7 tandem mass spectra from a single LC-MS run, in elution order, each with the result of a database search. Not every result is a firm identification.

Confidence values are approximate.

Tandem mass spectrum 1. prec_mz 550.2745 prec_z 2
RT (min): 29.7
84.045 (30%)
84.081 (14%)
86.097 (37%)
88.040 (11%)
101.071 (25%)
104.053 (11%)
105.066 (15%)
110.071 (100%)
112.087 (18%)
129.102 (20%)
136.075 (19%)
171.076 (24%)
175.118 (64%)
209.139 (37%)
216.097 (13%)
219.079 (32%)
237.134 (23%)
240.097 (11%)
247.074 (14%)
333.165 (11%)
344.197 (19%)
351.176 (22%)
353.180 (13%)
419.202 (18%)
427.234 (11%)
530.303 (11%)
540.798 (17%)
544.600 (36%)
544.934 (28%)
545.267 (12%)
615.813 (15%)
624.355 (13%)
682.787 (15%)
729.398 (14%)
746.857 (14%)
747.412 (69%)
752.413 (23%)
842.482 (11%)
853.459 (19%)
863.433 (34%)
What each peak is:
- 84.045: immonium Q-17
- 86.097: immonium L/I
- 88.040: a1
- 101.071: immonium Q
- 104.053: immonium M
- 110.071: immonium H
- 112.087: immonium R-17
- 175.118: y1
- 219.079: a2
- 247.074: b2
- 427.234: y8^2
- 624.355: y5
- 752.413: y7
- 853.459: y8
Best candidate: DMTGAAQHLR (45%)

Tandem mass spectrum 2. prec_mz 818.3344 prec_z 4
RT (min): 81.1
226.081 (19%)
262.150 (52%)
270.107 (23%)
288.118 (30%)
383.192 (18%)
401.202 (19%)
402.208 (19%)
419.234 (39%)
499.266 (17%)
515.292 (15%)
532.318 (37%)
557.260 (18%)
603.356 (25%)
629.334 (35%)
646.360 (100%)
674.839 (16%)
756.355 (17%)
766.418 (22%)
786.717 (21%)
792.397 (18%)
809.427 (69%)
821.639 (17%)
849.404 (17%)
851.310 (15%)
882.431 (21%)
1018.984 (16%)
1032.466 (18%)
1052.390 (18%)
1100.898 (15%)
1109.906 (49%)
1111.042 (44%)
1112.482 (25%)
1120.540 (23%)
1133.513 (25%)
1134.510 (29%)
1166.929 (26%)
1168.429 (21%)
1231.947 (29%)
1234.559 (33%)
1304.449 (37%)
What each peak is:
- 262.150: y2
- 402.208: y3-17
- 419.234: y3
- 499.266: b4
- 515.292: y4-17
- 532.318: y4
- 629.334: y5-17
- 646.360: y5
- 792.397: y6-17
- 809.427: y6
- 1052.390: b20^2
- 1100.898: b21-18^2
- 1109.906: b21^2
- 1166.929: b22^2
- 1304.449: b11
Best candidate: TLFHDDDDDDDMGAHSTSGADNEYNLR(+0.98)SR (40%)

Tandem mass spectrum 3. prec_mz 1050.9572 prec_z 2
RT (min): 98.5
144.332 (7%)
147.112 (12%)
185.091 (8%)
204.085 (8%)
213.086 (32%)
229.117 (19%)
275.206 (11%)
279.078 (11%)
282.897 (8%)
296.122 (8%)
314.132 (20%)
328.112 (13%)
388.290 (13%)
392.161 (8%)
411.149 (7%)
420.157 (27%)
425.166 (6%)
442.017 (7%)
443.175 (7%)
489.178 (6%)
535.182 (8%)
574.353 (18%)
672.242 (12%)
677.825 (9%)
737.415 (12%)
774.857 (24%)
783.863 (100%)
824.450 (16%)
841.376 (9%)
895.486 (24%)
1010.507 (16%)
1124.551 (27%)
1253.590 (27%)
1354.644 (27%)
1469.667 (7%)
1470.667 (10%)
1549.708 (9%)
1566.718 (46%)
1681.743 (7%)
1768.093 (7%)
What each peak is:
- 147.112: y1
- 185.091: internal-DP-28
- 213.086: internal-DP
- 229.117: internal-LD
- 275.206: y2
- 279.078: a2
- 296.122: internal-PDT-18
- 314.132: internal-PDT
- 328.112: internal-DPD
- 388.290: y3
- 392.161: a3
- 420.157: b3
- 443.175: internal-PDTE
- 535.182: b4
- 574.353: y5
- 672.242: internal-PDTEND
- 677.825: y12^2
- 737.415: y6
- 774.857: y14-18^2
- 783.863: y14^2
- 824.450: y7
- 841.376: y15^2
- 895.486: y8
- 1010.507: y9
- 1124.551: y10
- 1253.590: y11
- 1354.644: y12
- 1469.667: y13
- 1470.667: y13 13C
- 1566.718: y14
- 1681.743: y15
Best candidate: C(+39.99)YLDPDTENDASYGELKK (70%)

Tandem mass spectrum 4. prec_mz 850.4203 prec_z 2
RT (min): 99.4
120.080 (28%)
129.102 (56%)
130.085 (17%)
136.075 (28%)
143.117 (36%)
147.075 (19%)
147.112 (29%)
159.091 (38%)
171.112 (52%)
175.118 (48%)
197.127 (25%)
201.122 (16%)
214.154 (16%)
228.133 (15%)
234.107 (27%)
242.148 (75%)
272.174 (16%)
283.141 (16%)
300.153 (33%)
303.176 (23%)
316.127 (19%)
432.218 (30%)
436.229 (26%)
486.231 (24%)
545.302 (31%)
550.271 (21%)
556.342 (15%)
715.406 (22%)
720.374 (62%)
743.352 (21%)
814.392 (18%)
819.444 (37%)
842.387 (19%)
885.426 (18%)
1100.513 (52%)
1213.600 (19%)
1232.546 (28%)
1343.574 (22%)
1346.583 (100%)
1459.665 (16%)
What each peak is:
- 129.102: y1-18
- 130.085: y1-17
- 136.075: immonium Y
- 143.117: a2
- 147.112: y1
- 159.091: immonium W
- 171.112: b2
- 300.153: b3
- 486.231: b4
- 743.352: y7
- 814.392: y8
- 885.426: y9
- 1100.513: y12
- 1213.600: y13
Best candidate: GLEWIGSAAAGSTTSYK selected as M+1 (99%)
Matched intensity: 36%

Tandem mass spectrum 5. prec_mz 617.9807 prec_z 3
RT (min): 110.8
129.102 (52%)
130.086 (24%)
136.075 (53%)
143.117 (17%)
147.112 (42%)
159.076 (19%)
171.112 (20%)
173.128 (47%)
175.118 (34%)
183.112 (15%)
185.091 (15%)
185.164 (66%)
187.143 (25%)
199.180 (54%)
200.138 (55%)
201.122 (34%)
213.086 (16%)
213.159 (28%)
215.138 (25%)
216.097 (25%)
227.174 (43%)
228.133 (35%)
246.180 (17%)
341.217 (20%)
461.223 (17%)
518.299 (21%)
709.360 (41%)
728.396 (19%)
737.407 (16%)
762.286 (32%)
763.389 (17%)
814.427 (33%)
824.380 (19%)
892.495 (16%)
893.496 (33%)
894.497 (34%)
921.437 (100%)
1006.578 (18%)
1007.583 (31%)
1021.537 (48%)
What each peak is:
- 175.118: y1
- 200.138: a2
- 228.133: b2
- 341.217: b3
- 461.223: y8^2
- 709.360: y6
- 728.396: b7
- 824.380: y7
- 921.437: y8
Best candidate: NILSSVNMAPDAQFSTR selected as M+1 (90%)
Matched intensity: 27%

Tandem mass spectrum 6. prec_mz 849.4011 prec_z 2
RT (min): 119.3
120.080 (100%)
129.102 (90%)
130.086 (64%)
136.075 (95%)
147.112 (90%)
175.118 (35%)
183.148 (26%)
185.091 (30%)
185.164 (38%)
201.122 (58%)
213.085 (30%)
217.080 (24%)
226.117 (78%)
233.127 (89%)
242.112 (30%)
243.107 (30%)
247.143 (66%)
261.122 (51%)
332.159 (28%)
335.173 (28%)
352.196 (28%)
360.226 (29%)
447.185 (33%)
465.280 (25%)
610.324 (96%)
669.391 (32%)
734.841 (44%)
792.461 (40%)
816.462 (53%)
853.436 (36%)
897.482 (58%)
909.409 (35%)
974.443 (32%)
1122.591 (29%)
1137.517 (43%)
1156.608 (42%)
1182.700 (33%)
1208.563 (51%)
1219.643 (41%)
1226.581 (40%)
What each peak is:
- 129.102: y1-18
- 130.086: y1-17
- 136.075: immonium Y
- 147.112: y1
- 201.122: a2
- 261.122: y2-17
- 332.159: internal-PYA
- 335.173: y3
- 447.185: internal-PYAD
- 734.841: y13^2
- 909.409: y8
- 1137.517: y10
- 1208.563: y11
Best candidate: EVPYADLSNMEIGMK selected as M+1 (90%)
Matched intensity: 37%

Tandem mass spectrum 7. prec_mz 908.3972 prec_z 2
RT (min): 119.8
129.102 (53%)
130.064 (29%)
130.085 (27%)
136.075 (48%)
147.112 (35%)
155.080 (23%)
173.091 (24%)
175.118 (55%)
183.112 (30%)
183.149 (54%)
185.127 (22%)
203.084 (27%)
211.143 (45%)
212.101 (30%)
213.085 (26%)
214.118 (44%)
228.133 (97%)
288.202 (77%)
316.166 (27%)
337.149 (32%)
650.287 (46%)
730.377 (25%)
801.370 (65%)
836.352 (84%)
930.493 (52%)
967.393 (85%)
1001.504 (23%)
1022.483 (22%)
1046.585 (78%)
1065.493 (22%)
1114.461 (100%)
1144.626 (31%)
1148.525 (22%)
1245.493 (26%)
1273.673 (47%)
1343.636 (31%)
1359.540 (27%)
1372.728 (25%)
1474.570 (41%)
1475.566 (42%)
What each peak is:
- 175.118: y1
- 228.133: b3
- 288.202: y2
- 650.287: y5
- 836.352: y7
- 967.393: y8
- 1114.461: y9
- 1245.493: y10
- 1359.540: y11
- 1474.570: y12
- 1475.566: y12 13C
Best candidate: GAVLDNMFMGESC(+57.02)DIR selected as M+1 (99%)
Matched intensity: 40%

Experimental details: Source organism: Sparus aurata. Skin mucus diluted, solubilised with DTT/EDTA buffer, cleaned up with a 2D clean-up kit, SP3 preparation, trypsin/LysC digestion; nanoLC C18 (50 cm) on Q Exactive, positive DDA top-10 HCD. The sample: material: skin mucus; treatment: hypoxia. Enzymatic digestion was performed using trypsin. The instrument used was Q Exactive.